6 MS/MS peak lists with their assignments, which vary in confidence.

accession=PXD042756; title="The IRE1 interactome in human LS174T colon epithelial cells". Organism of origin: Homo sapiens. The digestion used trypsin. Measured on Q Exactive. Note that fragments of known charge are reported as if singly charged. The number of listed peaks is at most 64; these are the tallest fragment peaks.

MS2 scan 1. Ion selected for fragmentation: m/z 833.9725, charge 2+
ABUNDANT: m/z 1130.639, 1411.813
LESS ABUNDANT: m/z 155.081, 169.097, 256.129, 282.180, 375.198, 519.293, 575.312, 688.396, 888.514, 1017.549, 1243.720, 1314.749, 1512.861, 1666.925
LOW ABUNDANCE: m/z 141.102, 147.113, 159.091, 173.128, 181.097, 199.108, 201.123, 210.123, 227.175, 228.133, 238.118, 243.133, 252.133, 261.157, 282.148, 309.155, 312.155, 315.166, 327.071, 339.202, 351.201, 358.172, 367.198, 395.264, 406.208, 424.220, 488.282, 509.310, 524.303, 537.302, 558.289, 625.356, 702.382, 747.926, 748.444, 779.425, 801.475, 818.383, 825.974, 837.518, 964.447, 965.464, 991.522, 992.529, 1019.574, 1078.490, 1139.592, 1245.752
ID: GPTPAILESLISINNK [secure, 99%]
Peak labels: y1 147.113; y2 261.157; y3 375.198; y4 488.282; y5 575.312; y6 688.396; y7 801.475; y8 888.514; y9 1017.549; y10 1130.639; y11 1243.720; y12 1314.749; y13 1411.813; y14 1512.861; b2 155.081; b3 256.129; b5 424.220; b6 537.302; b8 779.425; y3-NH3 358.172; y5-NH3 558.289; y14-H2O²⁺ 747.926; b3-H2O 238.118; b5-H2O 406.208; b6-H2O 519.293; a3 228.133; a6 509.310; parent 1666.925; internal-PA-CO 141.102; internal-PA 169.097; internal-SL-CO 173.128; internal-PT-H2O 181.097; internal-PT 199.108; internal-SL 201.123; internal-IL 227.175; internal-LE 243.133; internal-PAI 282.180; internal-SIN 315.166; internal-PTPA 367.198; internal-PAIL 395.264; internal-PAILE 524.303

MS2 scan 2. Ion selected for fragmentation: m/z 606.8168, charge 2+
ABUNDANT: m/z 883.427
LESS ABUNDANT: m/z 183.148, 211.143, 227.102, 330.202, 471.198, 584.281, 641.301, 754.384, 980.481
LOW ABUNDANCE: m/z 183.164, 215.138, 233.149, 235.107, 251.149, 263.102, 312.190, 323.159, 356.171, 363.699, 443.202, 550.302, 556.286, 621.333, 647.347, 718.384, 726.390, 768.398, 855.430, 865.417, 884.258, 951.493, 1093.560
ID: M(ox)TVNGAPVPPLT [favoured, 80%]; or something unlisted [outside chance, 20%]
Peak labels: y2 233.149; y3 330.202; b9 883.427; b10 980.481; b11 1093.560; y2-H2O 215.138; y3-H2O 312.190; b9-H2O 865.417; a9 855.430

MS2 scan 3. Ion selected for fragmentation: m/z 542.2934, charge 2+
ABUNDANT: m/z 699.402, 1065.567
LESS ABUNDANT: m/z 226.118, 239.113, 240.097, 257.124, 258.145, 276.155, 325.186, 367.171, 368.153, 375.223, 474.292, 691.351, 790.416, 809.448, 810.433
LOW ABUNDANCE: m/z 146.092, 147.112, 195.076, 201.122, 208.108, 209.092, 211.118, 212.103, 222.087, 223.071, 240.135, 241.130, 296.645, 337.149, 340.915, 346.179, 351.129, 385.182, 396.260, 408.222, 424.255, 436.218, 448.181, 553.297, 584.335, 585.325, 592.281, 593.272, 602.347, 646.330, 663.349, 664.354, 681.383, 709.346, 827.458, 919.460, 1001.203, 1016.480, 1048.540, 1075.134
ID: QQQPQVVEK [secure, 99%]
Peak labels: y1 147.112; y2 276.155; y3 375.223; y4 474.292; y5 602.347; y6 699.402; y7 827.458; b2 257.124; b3 385.182; y2-H2O 258.145; y5-H2O 584.335; y5-NH3 585.325; y7-H2O 809.448; y7-NH3 810.433; b2-H2O 239.113; b2-NH3 240.097; b3-H2O 367.171; b3-NH3 368.153; b5-H2O 592.281; b5-NH3 593.272; b6-H2O 691.351; b7-H2O 790.416; b8-H2O 919.460; internal-QP 226.118; internal-PQV 325.186; internal-PQVV 424.255; internal-PQVVE 553.297

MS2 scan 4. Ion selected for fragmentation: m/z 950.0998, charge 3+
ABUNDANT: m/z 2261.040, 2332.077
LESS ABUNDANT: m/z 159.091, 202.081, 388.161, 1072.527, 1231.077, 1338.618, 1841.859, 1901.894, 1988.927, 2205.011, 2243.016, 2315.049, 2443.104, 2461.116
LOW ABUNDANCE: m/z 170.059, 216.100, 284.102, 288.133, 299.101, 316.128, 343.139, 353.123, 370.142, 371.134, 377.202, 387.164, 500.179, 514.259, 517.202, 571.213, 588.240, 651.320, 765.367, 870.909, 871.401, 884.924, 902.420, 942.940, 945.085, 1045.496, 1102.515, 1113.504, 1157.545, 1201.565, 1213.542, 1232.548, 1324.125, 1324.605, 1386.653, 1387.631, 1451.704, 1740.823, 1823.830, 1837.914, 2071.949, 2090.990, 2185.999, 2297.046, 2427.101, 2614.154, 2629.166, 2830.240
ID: SNWEAGNTFTCSVLHEGLHNHHTEK [secure, 99%]
Peak labels: y3 377.202; y4 514.259; y5 651.320; y6 765.367; y7 902.420; y9 1072.527; y10 1201.565; y11 1338.618; y12 1451.704; y15 1740.823; y15²⁺ 870.909; y16 1841.859; y17 1988.927; y18²⁺ 1045.496; y19²⁺ 1102.515; y20 2261.040; y21 2332.077; y22 2461.116; y22²⁺ 1231.077; y23²⁺ 1324.125; b2 202.081; b3 388.161; b4 517.202; b5 588.240; y16-H2O 1823.830; y18-H2O 2071.949; y19-H2O 2185.999; y20-H2O 2243.016; y21-NH3 2315.049; y21-H2O²⁺ 1157.545; y22-H2O 2443.104; y23-H2O 2629.166; b3-NH3 371.134; b4-NH3 500.179; b5-NH3 571.213; internal-WE-CO 288.133; internal-WE 316.128; internal-WEA 387.164; imm W 159.091

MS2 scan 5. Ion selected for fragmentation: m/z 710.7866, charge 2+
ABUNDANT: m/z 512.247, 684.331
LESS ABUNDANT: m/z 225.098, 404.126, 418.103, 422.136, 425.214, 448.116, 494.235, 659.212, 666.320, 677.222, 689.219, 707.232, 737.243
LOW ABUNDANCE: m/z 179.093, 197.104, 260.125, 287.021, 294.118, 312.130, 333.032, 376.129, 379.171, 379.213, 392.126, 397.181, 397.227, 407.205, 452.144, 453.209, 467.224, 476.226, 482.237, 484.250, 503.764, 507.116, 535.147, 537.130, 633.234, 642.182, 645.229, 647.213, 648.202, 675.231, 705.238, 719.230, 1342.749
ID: SHSLSDEDEDMR [outside chance, 35%]; or SHLSSDEDEDMR [outside chance, 35%]; or something unlisted [outside chance, 30%]
These differ by one swap of neighbours.
Peak labels (first sequence): b2 225.098; b3 312.130; b4 425.214; b5 512.247; b3-H2O 294.118; b4-H2O 407.205; b5-H2O 494.235; a2 197.104; a5 484.250

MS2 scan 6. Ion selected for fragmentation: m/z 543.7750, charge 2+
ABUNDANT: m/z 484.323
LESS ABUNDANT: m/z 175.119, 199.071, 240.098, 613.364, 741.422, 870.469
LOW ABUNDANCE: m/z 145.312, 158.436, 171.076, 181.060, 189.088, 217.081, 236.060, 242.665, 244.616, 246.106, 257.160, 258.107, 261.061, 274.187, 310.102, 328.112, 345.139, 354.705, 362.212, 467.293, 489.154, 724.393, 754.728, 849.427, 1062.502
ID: ESEQEPLVR [secure, 99%]
Peak labels: y1 175.119; y2 274.187; y4 484.323; y4²⁺ 242.665; y5 613.364; y6 741.422; y7 870.469; b2 217.081; y2-NH3 257.160; y4-NH3 467.293; y6-NH3 724.393; y6-H2O²⁺ 362.212; b2-H2O 199.071; b3-H2O 328.112; a2 189.088; internal-EQ-H2O 240.098; internal-EQ 258.107; internal-SEQ 345.139